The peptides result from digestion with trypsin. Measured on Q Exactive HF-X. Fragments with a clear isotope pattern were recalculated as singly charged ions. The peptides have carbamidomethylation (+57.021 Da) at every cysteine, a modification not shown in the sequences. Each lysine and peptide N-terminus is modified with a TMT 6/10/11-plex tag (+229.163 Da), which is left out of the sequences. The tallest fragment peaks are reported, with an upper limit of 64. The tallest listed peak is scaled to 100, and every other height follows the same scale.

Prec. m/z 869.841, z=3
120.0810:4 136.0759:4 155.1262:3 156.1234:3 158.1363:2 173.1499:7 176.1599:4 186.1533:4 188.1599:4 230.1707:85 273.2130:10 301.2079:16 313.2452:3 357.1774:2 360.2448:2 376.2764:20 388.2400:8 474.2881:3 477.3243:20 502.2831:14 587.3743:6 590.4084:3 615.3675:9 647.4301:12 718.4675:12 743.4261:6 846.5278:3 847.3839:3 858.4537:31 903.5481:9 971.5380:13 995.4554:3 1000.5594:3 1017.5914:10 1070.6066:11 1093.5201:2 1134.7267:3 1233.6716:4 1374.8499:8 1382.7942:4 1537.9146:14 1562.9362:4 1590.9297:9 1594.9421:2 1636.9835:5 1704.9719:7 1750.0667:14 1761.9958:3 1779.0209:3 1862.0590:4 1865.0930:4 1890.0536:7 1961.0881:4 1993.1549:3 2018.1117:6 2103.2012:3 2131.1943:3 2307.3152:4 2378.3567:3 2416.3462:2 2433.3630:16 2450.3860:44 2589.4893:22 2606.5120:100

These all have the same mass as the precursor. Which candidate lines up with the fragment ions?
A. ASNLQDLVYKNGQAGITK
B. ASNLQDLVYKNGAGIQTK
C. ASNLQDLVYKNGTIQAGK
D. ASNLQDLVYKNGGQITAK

Answer: A (ASNLQDLVYKNGQAGITK). Matched b and y ions stand at 31 for A, 27 for B, 23 for C and 23 for D.

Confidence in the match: 99%
Explained peaks: [(376.2764, "y1"), (477.3243, "y2"), (590.4084, "y3"), (647.4301, "y4"), (718.4675, "y5"), (846.5278, "y6"), (903.5481, "y7"), (1017.5914, "y8"), (1374.8499, "y9"), (1537.9146, "y10"), (1636.9835, "y11"), (1750.0667, "y12"), (1865.0930, "y13"), (1993.1549, "y14"), (2307.3152, "y17"), (301.2079, "b1"), (388.2400, "b2"), (502.2831, "b3"), (615.3675, "b4"), (743.4261, "b5"), (858.4537, "b6"), (971.5380, "b7"), (1070.6066, "b8"), (1233.6716, "b9"), (1590.9297, "b10"), (1704.9719, "b11"), (1761.9958, "b12"), (1890.0536, "b13"), (1961.0881, "b14"), (2018.1117, "b15"), (2131.1943, "b16"), (1000.5594, "y8-17"), (273.2130, "a1"), (360.2448, "a2"), (474.2881, "a3"), (587.3743, "a4"), (1562.9362, "a10"), (1862.0590, "a13"), (2103.2012, "a16"), (357.1774, "int. LQD"), (136.0759, "imm(Y)"), (230.1707, "whole tag")]